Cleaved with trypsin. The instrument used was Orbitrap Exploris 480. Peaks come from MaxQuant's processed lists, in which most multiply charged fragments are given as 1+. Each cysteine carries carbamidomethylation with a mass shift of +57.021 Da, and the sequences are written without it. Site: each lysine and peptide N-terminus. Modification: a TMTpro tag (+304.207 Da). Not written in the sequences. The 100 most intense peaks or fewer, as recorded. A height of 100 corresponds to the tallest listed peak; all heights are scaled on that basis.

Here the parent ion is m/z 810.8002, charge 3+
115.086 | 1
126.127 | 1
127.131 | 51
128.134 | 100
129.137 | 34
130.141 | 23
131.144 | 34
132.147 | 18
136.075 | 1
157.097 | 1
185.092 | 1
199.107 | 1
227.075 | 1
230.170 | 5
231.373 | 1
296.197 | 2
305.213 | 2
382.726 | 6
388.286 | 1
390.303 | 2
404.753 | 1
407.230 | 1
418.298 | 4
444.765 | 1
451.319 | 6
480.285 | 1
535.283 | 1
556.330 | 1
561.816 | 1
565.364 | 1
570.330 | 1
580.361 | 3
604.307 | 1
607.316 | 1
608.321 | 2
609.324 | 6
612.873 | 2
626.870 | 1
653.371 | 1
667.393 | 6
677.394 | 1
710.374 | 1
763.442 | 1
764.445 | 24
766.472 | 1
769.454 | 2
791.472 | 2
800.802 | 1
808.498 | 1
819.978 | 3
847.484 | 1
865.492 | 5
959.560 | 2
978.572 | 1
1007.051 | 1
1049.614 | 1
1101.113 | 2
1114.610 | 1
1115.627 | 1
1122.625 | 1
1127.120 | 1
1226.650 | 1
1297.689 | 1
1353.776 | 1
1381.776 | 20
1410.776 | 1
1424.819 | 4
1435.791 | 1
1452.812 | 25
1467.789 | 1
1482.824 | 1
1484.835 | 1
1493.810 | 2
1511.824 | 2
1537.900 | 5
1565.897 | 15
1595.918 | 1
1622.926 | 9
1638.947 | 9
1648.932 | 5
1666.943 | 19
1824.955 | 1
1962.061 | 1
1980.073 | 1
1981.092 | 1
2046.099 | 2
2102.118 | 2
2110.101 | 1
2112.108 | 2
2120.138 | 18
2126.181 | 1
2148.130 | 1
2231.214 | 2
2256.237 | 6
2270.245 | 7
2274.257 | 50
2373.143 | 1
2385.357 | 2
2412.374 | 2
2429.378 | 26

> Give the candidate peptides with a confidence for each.
IFSRPAYIEALTPSEK
Confidence: almost certain

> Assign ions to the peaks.
reporter ion 126.127 | reporter ion 127.131 | reporter ion 128.134 | reporter ion 129.137 | reporter ion 130.141 | reporter ion 131.144 | reporter ion 132.147 | immonium Y 136.075 | int(PS-CO) 157.097 | int(PS) 185.092 | int(TP) 199.107 | intact tag 305.213 | y4(2+) 382.726 | a1 390.303 | b4(2+) 404.753 | b1 418.298 | b5-NH3(2+) 444.765 | y1 451.319 | b6-NH3(2+) 480.285 | b7-NH3(2+) 561.816 | b2 565.364 | b7(2+) 570.330 | y2 580.361 | b8(2+) 626.870 | y3 667.393 | y4 764.445 | b4-NH3 791.472 | b4 808.498 | y5-H2O 847.484 | y5 865.492 | b6-NH3 959.560 | y6 978.572 | y15(2+) 1007.051 | y7 1049.614 | b7-NH3 1122.625 | a9 1353.776 | b9 1381.776 | a10 1424.819 | b10-NH3 1435.791 | b10 1452.812 | a11 1537.900 | b11 1565.897 | a12 1638.947 | b12-H2O 1648.932 | b12 1666.943 | b15-H2O 1962.061 | b15 1980.073 | b15 iso1 1981.092

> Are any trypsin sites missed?
It has none.